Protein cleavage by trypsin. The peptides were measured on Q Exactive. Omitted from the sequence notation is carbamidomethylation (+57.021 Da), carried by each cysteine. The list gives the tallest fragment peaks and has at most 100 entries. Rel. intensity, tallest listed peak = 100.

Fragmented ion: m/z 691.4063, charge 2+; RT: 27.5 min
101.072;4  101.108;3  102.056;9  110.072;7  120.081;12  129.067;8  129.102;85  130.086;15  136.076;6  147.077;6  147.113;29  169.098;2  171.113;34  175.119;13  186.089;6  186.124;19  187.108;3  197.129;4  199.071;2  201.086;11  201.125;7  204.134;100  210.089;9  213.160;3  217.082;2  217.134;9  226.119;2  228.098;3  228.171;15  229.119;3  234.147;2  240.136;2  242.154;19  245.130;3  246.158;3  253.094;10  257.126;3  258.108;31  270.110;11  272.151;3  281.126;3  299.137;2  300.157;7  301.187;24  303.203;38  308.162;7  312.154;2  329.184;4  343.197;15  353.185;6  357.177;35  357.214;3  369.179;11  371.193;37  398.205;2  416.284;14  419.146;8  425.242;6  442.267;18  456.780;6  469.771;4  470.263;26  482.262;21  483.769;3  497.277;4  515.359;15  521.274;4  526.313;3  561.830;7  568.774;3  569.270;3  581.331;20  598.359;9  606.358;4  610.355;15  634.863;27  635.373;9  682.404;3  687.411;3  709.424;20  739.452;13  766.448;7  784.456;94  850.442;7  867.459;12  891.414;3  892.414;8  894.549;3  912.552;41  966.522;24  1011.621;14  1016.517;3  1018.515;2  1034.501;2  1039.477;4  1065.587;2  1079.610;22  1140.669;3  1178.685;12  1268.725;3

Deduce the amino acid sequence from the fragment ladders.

Precursor at m/z 691.4063 and 2+, hence neutral mass 1380.798 Da.

Start at 19.018 (water plus a proton) and follow the y series from the C-terminus:
y1 147.113: +128.095 = K
y2 204.134: +57.021 = G
y3 303.203: +99.069 = V
y4 416.284: +113.081 = L/I
y5 515.359: +99.075 = V
y7 687.411: +172.052 = possibly D + G
y8 784.456: +97.045 = P
y9 912.552: +128.096 = K
y10 1011.621: +99.069 = V
y11 1140.669: +129.048 = E
y ion 1268.725: +128.056 = possibly Q, or A + G
The whole peptide (MH+) lies 113.08 above the last y ion, matching L/I

b ladder (N-terminus first), start = proton (1.007):
b2 171.113: +170.106 = possibly A + V, or G + L/I
b3 242.154: +71.041 = A
b4 371.193: +129.039 = E
b5 470.263: +99.070 = V
b6 598.359: +128.096 = K
b ion 867.459: +269.100 = a gap (residues unknown)
b ion 966.522: +99.063 = V
b ion 1079.610: +113.088 = L/I
b ion 1178.685: +99.075 = V
(MH+ - H2O) less the final b ion: 185.11 = possibly G + K

Across the two ladders, b 171.113 to the complement of y 1268.725: 57.03 = G

These singly charged ions give only part of the sequence: LGAEVKP<172.052>VLVGK. L is written for L/I.

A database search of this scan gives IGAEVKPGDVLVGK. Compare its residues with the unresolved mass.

172.052: GD, 172.048 by calculation
Calculated mass 1380.798 Da; observed 1380.798 Da.

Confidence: 0.99
Fragment matches: 204.13 y2, 784.46 y8, 129.10 y1-H2O, 912.55 y9, 303.20 y3, 371.19 b4, 357.18 int GAEV, 171.11 b2, 258.11 int GAE, 147.11 y1, 634.86 y13(2+), 470.26 b5, 966.52 b10, 1079.61 b11, 482.26 int PGDVL, 581.33 b6-NH3, 242.15 b3, 186.12 y2-H2O, 442.27 a5, 515.36 y5, 228.17 int VK, 130.09 y1-NH3, 343.20 a4, 1011.62 y10, 416.28 y4, 1178.69 b12, 867.46 b9, 201.09 int AE, 270.11 int PGD, 369.18 int PGDV, 102.06 immonium E, 598.36 b6, 129.07 int GA, 300.16 int AEV, 201.13 int EV-CO, 766.45 y8-H2O, 850.44 b9-NH3, 561.83 y11-H2O(2+), 456.78 y9(2+), 353.19 b4-H2O, 101.07 int GA-CO, 606.36 y12(2+), 101.11 immonium K, 687.41 y7, 682.40 precursor-H2O(2+), 187.11 y2-NH3, 229.12 int EV, 894.55 y9-H2O, 357.21 int EVK, 1268.73 y13, 1140.67 y11, 213.16 int VL, 483.77 b10(2+), 398.21 int KPGD